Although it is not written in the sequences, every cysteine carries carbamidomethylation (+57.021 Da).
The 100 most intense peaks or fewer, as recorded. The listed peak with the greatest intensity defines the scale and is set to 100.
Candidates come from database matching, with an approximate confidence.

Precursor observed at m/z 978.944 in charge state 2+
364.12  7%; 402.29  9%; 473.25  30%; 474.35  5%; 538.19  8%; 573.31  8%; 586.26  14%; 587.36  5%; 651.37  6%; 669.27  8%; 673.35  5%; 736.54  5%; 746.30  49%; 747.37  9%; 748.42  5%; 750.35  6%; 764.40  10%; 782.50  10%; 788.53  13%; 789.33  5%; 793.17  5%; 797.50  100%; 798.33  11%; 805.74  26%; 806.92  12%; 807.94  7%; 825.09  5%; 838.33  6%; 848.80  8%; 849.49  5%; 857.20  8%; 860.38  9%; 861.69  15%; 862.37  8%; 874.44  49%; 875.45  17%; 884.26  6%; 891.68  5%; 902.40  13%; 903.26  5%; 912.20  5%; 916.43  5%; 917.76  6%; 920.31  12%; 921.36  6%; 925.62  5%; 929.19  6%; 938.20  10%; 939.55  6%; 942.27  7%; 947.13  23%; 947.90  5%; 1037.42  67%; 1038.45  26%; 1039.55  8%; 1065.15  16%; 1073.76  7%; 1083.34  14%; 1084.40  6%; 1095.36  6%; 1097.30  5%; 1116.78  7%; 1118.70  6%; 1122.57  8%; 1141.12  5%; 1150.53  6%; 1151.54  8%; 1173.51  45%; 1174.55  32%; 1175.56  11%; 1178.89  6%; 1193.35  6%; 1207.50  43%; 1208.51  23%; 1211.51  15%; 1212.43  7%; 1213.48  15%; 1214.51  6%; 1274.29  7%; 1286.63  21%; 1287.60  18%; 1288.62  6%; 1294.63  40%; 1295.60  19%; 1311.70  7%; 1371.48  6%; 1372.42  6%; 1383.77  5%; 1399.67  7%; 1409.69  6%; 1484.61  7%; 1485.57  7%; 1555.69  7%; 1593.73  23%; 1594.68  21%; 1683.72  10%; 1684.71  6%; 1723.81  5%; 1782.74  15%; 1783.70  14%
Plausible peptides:
  SM[Oxidation]EPSDSGLYQCIAQVR | firm
Mods: oxidation on M2
Formula: C80H129N23O30S2
Monoisotopic mass: 1955.8717 Da
Explained intensity: 57%
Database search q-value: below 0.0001
Measured neutral mass: 1955.873 Da
Residues the ladder does not order: S1-E3, P4-S5
Explained peaks:
* 364.12 = b3
* 402.29 = y3
* 473.25 = y4
* 474.35 = y4 iso1
* 586.26 = y5
* 587.36 = y5 iso1
* 746.30 = y6
* 747.37 = y6 iso1
* 750.35 = b7
* 788.53 = y14-H2O(2+)
* 797.50 = y14(2+)
* 874.44 = y7
* 875.45 = y7 iso1
* 902.40 = b9-H2O
* 903.26 = b9-H2O iso1
* 920.31 = b9
* 921.36 = b9 iso1
* 1037.42 = y8
* 1038.45 = y8 iso1
* 1083.34 = b10
* 1084.40 = b10 iso1
* 1150.53 = y9
* 1207.50 = y10
* 1208.51 = y10 iso1
* 1211.51 = b11
* 1212.43 = b11 iso1
* 1294.63 = y11
* 1295.60 = y11 iso1
* 1371.48 = b12
* 1372.42 = b12 iso1
* 1409.69 = y12
* 1484.61 = b13
* 1485.57 = b13 iso1
* 1555.69 = b14
* 1593.73 = y14
* 1594.68 = y14 iso1
* 1683.72 = b15
* 1684.71 = b15 iso1
* 1782.74 = b16
* 1783.70 = b16 iso1

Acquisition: Sampled organism(s): Homo sapiens. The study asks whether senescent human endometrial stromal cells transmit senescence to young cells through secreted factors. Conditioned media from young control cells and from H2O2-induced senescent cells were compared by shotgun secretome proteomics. The sample: strain: endometrial stromal cells from menstrual blood; material: conditioned medium (secretome); treatment: sublethal H2O2 oxidative stress (senescent); time: 7 days after oxidative stress; medium: serum-free DMEM/F12, 16 h conditioning. Protease: trypsin. Instrument = LTQ Orbitrap Velos. Fragment m/z values are accurate only to about 0.5.